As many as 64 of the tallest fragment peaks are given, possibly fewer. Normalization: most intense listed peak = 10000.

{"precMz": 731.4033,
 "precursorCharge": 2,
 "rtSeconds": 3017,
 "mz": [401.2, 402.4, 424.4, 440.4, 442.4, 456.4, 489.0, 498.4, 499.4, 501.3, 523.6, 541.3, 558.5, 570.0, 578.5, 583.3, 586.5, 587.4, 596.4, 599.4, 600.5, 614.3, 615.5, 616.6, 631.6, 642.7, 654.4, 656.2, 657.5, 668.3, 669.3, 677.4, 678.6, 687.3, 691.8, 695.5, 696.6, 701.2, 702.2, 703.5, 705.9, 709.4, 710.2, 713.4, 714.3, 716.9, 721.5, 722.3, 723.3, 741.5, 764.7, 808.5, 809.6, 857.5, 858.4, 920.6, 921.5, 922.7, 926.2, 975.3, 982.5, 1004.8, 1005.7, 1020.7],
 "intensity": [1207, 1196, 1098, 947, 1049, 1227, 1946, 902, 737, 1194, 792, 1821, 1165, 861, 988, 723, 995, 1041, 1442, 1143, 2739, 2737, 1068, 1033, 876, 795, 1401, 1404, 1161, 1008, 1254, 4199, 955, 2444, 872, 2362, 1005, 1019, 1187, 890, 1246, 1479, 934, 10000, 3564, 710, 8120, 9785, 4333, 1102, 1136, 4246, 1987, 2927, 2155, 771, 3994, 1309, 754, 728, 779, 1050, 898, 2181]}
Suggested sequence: no peptide assigned
Measured neutral mass: 1460.792 Da

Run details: The origin of the sample is Homo sapiens. The proteins were cleaved with trypsin. Acquired on LTQ Orbitrap Velos with CID. Low-resolution MS/MS; allow 0.5 m/z on fragment masses.